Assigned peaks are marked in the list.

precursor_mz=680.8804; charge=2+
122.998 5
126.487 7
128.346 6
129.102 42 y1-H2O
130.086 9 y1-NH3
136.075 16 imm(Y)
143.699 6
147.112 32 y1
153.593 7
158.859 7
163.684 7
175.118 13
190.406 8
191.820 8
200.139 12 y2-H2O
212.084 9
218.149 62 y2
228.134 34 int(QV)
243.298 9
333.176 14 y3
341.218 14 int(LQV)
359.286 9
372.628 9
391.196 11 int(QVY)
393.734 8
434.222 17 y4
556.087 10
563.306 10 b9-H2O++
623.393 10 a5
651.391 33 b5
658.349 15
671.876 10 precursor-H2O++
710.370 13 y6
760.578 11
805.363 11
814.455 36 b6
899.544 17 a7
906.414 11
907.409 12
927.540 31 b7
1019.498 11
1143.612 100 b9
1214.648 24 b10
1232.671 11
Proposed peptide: (+26.02)-QRLQVYLTDAK
Probability: 0.85
Theoretical neutral mass: 1359.7510 Da | Share of listed intensity explained: 72% | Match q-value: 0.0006 | Source protein: Porin (Fjoh_1926, A5FIK3) | Protein's organism: Flavobacterium johnsoniae | Measured neutral mass: 1359.746 Da

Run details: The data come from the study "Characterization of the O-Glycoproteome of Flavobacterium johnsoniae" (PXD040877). The sample originates from Flavobacterium johnsoniae UW101. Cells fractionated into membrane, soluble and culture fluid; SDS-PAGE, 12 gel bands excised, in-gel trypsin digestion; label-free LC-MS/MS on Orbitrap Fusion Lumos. Conditions of this sample: strain: UW101; extract: SDS-PAGE gel bands, trypsin digest. The proteins were cleaved with trypsin. The mass spectrometer used for acquisition was Orbitrap Fusion Lumos.